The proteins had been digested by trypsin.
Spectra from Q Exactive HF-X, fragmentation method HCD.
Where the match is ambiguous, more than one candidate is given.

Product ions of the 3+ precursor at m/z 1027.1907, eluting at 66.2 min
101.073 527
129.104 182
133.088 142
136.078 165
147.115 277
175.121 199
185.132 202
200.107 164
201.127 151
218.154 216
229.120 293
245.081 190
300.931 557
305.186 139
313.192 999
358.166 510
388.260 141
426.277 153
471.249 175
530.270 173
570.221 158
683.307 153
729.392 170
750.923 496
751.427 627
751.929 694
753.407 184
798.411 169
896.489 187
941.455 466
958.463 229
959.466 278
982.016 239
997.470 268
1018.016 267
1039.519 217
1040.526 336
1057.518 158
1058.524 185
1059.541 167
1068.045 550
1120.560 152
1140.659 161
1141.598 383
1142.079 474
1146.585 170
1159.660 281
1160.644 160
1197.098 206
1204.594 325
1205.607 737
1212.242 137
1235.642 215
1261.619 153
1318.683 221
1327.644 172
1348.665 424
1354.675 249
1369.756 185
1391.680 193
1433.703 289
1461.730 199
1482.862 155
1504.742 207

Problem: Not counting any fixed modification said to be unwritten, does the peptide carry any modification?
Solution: Yes, it is modified: deamidation on N10.

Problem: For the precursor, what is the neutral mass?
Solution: First m/z − 1.00728, then × 3: 3078.550 Da.

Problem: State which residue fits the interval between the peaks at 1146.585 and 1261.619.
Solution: The interval measures 115.034 and matches aspartate (D), residue mass 115.027.

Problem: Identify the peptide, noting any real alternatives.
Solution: LAQIDEQFGN[+0.9840]SLSTLISDSYHIEEAVAK (95%)

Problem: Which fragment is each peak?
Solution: b3 313.19; y22++ 1205.61; y20++ 1068.05; imm Q 101.07; IDE internal 358.17; y12 1348.67; y21++ 1141.60; y1 147.12; y18++ 982.02; y19++ 1039.52; y2 218.15; y22-NH3++ 1197.10; b2 185.13; y13 1461.73; y8 896.49; y1-H2O 129.10; y24++ 1327.64; y10 1146.59; b7 798.41; imm Y 136.08; b4 426.28; y11 1261.62; y2-NH3 201.13; y4 388.26

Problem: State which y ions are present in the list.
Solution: y1, y2, y4, y8, y10, y11, y12, y13, y18, y19, y20, y21, y22 and y24.

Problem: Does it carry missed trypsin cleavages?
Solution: Zero missed sites.

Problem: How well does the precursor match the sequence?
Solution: The calculated value is m/z 1027.1751, and the resulting error is +15.2 ppm.